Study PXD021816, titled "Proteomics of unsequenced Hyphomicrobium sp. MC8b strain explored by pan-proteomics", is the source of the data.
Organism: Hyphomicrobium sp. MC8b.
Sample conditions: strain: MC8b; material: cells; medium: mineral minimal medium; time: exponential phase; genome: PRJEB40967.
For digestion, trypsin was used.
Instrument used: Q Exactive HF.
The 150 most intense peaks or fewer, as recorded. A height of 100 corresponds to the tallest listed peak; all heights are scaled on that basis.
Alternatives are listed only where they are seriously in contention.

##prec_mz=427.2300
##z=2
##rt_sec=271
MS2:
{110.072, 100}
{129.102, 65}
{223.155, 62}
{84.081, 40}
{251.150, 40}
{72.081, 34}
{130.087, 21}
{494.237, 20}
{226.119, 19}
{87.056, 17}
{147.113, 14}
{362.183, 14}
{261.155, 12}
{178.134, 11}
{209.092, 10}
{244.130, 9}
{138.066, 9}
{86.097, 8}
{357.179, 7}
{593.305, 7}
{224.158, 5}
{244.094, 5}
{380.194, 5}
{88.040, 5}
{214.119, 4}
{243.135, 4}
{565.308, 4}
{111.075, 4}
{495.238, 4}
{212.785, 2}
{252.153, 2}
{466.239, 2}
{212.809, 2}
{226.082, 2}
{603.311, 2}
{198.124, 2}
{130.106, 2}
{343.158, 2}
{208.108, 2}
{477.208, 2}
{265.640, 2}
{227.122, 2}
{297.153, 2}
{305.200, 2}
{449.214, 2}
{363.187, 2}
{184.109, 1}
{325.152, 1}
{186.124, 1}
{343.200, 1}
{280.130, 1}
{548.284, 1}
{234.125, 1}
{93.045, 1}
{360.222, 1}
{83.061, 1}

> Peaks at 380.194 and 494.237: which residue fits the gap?
The peaks are 114.043 apart, matching asparagine (N) with residue mass 114.043.

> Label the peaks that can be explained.
m/z 72.081: Imm-V
m/z 84.081: Imm-K-NH3
m/z 86.097: Imm-L/I
m/z 87.056: Imm-N
m/z 110.072: Imm-H
m/z 111.075: Imm-H isotope
m/z 129.102: y1-H2O
m/z 130.087: y1-NH3
m/z 130.106: y1-H2O isotope
m/z 147.113: y1
m/z 186.124: int NV-CO
m/z 214.119: int NV
m/z 223.155: a2
m/z 224.158: a2 isotope
m/z 226.082: int EN-H2O
m/z 243.135: int IE
m/z 244.094: int EN
m/z 244.130: y2-NH3
m/z 251.150: b2
m/z 252.153: b2 isotope
m/z 261.155: y2
m/z 297.153: b5++
m/z 343.200: y3-NH3
m/z 357.179: int IEN
m/z 360.222: y3
m/z 362.183: b3-H2O
m/z 363.187: b3-H2O isotope
m/z 380.194: b3
m/z 466.239: a4
m/z 477.208: b4-NH3
m/z 494.237: b4
m/z 495.238: b4 isotope
m/z 565.308: a5
m/z 593.305: b5
m/z 603.311: y5

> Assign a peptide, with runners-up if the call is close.
HIENVNK - high

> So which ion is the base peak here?
m/z 110.072 represents Imm-H, namely the immonium ion of histidine.

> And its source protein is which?
Formate--tetrahydrofolate ligase (fhs, N0BG70, Hyphomicrobium denitrificans), residues 365 to 371 (shared; other genes: 1).